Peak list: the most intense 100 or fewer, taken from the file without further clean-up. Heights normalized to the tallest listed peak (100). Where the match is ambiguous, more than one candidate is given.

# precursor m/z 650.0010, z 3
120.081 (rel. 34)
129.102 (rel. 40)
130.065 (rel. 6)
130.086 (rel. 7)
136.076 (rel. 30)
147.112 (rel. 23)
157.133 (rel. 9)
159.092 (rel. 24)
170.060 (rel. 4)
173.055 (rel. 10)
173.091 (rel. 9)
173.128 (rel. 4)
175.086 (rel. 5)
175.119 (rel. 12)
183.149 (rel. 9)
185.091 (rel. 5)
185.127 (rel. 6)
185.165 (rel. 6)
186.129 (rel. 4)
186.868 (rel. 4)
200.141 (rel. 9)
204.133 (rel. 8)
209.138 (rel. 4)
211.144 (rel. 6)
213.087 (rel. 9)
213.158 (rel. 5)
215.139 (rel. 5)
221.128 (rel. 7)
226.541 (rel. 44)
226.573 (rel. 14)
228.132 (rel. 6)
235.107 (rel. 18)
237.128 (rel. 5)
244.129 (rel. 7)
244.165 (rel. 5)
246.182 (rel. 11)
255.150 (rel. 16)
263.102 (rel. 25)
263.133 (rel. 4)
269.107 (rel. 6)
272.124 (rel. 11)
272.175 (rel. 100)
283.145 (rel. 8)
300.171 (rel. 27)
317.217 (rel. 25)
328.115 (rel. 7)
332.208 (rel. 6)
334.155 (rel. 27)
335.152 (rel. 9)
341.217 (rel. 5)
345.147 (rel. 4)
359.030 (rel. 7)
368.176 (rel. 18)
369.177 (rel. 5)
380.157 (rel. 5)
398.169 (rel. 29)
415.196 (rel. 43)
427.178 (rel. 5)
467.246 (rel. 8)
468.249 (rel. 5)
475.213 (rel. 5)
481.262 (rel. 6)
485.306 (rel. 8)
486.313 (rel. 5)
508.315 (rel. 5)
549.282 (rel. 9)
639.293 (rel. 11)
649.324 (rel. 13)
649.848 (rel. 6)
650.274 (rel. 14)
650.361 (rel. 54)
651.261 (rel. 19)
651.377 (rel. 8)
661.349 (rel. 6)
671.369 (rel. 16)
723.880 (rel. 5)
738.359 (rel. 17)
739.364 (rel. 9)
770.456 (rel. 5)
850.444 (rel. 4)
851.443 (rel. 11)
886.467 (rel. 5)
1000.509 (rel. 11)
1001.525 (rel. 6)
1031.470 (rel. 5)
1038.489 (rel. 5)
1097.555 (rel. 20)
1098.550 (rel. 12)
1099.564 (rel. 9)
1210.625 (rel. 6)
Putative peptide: DGVVMHVLPDDVYYVVK
P(correct): 99%
PTMs: none
Formula: C90H138N20O26S
Theoretical neutral mass: 1946.9812 Da
Precursor error: -0.0 ppm
Backbone bonds with an ion: 13 of 16
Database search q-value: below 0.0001
Organism: Fervidobacterium pennivorans
Measured neutral mass: 1946.981 Da
Order not fixed by the main ion series: D1-G2, V4-M5
Fragment assignments: 147.112 is y(1); 246.182 is y(2); 173.128 is y(3) 2+; 508.315 is y(4); 671.369 is y(5); 770.456 is y(6); 1000.509 is y(8); 1097.555 is y(9); 549.282 is y(9) 2+; 1210.625 is y(10); 723.880 is y(12) 2+; 173.055 is b(2); 272.124 is b(3); 639.293 is b(6); 738.359 is b(7); 851.443 is b(8); 129.102 is y(1)-H2O; 130.086 is y(1)-NH3; 244.129 is a(3); 328.115 is internal PDD; 368.176 is internal VMH; 467.246 is internal VVMH; 481.262 is internal MHVL; 136.076 is immonium Y; 369.177 is internal VMH isotope; 468.249 is internal VVMH isotope; 739.364 is b(7) isotope; 1098.550 is y(9) isotope

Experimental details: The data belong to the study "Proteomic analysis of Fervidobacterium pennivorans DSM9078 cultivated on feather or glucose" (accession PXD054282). The specimen is from Fervidobacterium pennivorans DSM 9078. Conditions of this sample: strain: DSM 9078; genome: CP003260. The protein sample was treated with trypsin for digestion. The experiment used Orbitrap Exploris 480 as its mass spectrometer.